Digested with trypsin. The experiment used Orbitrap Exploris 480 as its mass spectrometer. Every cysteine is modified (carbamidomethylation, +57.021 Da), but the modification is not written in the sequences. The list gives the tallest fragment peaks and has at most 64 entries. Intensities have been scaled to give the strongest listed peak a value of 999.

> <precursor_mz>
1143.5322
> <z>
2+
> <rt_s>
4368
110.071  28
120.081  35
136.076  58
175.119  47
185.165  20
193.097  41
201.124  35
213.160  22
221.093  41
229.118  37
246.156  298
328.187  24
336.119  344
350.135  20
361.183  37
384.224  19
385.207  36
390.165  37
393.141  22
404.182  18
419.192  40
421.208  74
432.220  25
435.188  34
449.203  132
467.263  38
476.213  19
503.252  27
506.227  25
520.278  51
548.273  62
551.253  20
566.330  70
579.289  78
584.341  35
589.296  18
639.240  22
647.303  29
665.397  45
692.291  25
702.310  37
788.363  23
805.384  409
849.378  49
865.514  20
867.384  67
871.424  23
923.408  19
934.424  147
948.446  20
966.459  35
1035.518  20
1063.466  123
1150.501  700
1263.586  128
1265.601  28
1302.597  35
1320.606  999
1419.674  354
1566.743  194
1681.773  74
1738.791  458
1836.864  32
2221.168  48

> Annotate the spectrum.
120.08 is immonium F; 136.08 is immonium Y; 175.12 is y(1); 185.17 is int. LV-28; 193.10 is a(2); 201.12 is int. IS; 213.16 is int. LV; 221.09 is b(2); 229.12 is int. DL; 246.16 is y(2); 328.19 is int. DLV; 336.12 is b(3); 361.18 is y(3); 385.21 is int. DLVG; 419.19 is int. VGDF; 421.21 is a(4); 432.22 is y(4); 449.20 is b(4); 520.28 is a(5); 548.27 is b(5); 579.29 is y(5); 702.31 is b(7)-18; 788.36 is y(7)-17; 805.38 is y(7); 849.38 is b(8)-18; 867.38 is b(8); 934.42 is y(8); 948.45 is b(9)-18; 966.46 is b(9); 1063.47 is y(9); 1150.50 is y(10); 1263.59 is y(11); 1302.60 is y(12)-18; 1320.61 is y(12); 1419.67 is y(13); 1566.74 is y(14); 1681.77 is y(15); 1738.79 is y(16)

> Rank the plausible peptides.
GYDLVGDFVGISEEPEFADAR (prob. 99%)

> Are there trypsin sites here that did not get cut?
Missed sites: 0.

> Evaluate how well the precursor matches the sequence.
The calculated m/z comes out at 1143.5317, for an error of +0.5 ppm.